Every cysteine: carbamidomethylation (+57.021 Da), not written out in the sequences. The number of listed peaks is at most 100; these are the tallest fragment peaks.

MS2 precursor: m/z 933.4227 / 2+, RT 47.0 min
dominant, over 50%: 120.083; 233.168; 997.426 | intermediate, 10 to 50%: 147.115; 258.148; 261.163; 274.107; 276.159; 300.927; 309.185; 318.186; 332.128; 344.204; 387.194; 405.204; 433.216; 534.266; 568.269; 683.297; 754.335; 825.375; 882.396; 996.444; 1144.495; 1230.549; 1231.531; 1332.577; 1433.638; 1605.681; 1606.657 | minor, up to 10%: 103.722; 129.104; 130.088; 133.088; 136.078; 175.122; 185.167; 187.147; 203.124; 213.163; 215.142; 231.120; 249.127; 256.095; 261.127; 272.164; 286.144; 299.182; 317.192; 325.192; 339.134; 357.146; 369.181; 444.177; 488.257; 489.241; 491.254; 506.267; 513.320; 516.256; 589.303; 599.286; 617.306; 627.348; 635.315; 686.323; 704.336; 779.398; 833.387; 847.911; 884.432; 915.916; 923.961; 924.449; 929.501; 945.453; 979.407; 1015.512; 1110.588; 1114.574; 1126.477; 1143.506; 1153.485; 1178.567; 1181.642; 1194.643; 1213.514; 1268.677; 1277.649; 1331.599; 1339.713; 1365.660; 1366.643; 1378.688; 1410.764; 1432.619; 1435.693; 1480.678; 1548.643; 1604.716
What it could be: {"FLGDTTSFN(+0.98)GAADYEEK": "almost certain, 99%"}
Modifications: deamidation on N9
Chemical formula: C82H116N18O32
Theoretical neutral mass: 1864.8003 Da
Matched intensity: 65%
Cleavages seen: 15 of 16
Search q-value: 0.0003
Protein match: Glycine--tRNA ligase beta subunit (glyS, A0A7Z8G3R4)
Position in protein: 189-205
Precursor neutral mass: 1864.831 Da
Residues whose order the peaks leave open: F1-L2
Labelled peaks:
120.083  imm F
129.104  y1-18
130.088  y1-17
136.078  imm Y
147.115  y1
233.168  a2
256.095  int. GDT-18
258.148  y2-18
261.163  b2
274.107  int. GDT
276.159  y2
286.144  int. LGD
318.186  b3
387.194  y3-18
405.204  y3
433.216  b4
506.267  a5
516.256  b5-18
534.266  b5
568.269  y4
617.306  b6-18
635.315  b6
683.297  y5
704.336  b7-18
754.335  y6
825.375  y7
882.396  y8
979.407  y9-18
997.426  y9
1126.477  y10-18
1144.495  y10
1213.514  y11-18
1231.531  y11
1332.577  y12
1433.638  y13
1548.643  y14
1605.681  y15

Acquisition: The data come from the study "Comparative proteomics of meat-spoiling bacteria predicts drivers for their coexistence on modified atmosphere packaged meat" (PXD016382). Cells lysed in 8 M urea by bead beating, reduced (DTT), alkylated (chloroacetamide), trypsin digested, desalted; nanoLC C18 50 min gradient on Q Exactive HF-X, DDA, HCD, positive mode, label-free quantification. Conditions of this sample: material: bacterial cells; medium: meat simulation medium; time: exponential growth phase. The peptides come from proteins digested with trypsin. Instrument used: Q Exactive HF-X. Fragmentation used: HCD.